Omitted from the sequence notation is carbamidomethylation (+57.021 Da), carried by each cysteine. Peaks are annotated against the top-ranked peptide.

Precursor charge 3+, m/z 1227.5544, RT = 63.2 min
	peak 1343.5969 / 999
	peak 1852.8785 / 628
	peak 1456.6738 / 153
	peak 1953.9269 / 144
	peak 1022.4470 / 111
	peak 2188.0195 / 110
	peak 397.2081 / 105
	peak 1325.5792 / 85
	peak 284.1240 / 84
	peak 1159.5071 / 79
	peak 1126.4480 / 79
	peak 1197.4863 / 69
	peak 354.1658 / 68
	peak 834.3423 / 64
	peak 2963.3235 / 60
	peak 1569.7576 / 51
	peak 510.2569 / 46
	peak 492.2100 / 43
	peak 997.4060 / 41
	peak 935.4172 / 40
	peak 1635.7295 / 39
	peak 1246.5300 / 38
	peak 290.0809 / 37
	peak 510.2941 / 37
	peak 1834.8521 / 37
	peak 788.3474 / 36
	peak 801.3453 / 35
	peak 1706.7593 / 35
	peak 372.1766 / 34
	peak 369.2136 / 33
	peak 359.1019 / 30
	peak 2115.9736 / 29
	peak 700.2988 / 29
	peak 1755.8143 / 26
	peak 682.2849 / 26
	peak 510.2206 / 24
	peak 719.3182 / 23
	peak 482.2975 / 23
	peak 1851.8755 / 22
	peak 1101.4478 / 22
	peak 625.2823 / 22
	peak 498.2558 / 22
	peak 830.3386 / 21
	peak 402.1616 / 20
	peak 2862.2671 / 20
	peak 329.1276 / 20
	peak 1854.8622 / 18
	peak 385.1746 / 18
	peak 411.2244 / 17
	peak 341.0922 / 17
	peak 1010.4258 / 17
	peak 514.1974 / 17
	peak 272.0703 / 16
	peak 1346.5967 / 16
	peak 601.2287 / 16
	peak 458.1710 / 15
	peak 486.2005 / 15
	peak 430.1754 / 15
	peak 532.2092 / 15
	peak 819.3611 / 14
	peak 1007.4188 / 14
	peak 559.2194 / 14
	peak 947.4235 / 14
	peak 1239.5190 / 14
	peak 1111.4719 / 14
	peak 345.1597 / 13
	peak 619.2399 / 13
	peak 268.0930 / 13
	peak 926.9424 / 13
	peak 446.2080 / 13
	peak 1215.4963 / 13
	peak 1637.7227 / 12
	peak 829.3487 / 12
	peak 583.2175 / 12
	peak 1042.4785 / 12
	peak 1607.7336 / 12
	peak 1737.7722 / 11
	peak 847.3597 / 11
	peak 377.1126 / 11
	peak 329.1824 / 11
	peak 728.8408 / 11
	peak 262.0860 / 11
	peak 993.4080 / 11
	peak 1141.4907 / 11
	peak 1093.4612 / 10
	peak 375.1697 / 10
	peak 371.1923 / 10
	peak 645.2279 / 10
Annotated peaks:
y4+	510.2569
y5+ +D	625.2823
y6+ +Y	788.3474
y7+ +F	935.4172
y8+ +S	1022.4470
y9+ +H	1159.5071
y10+ +S	1246.5300
y11+ +P	1343.5969
y12+ +I	1456.6738
y12++	728.8408
y13+ +I	1569.7576
y15+ +GE	1755.8143
y16+ +P	1852.8785
y16++	926.9424
y17+ +T	1953.9269
y19+ +AY	2188.0195
y26+	2963.3235
b3+ +EIE	372.1766
b4+ +C	532.2092
b5+ +S	619.2399
b7+ +VT	819.3611
y3-H2O+	329.1824
y9-H2O+	1141.4907
y11-H2O+	1325.5792
y16-H2O+	1834.8521
b3-H2O+	354.1658
b4-H2O+	514.1974
b5-H2O+	601.2287
b6-H2O+	700.2988
b7-H2O+	801.3453
b10-H2O+	1101.4478
internal TC	262.0860
internal EC-H2O	272.0703
internal PGE	284.1240
internal EC	290.0809
internal CIA	345.1597
internal ECS-H2O	359.1019
internal TCI	375.1697
internal ECS	377.1126
internal TPGE	385.1746
internal PGEI	397.2081
internal TGNE	402.1616
internal TCIA	446.2080
internal PGEII	510.2941
internal PSHSFY	719.3182
Ranked matches:
1. EIECSVTGNETCIAYTPGEIIPSHSFYDYEAK (confidence 0.99)
Modified residues: only the fixed ones
Formula: C161H238N38O57S2
Precursor error: +2.2 ppm
Share of listed intensity explained: 78%
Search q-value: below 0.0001
Observed mass: 3679.641 Da
Residues the ladder does not order: E1-E3, G8-I13, A14-Y15, G18-E19, Y29-K32

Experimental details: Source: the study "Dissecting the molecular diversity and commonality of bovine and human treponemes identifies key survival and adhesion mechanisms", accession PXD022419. Sample conditions: organism: Treponema phagedenis; material: cell pellet. Proteins were cut into peptides with trypsin. Acquisition instrument: Q Exactive.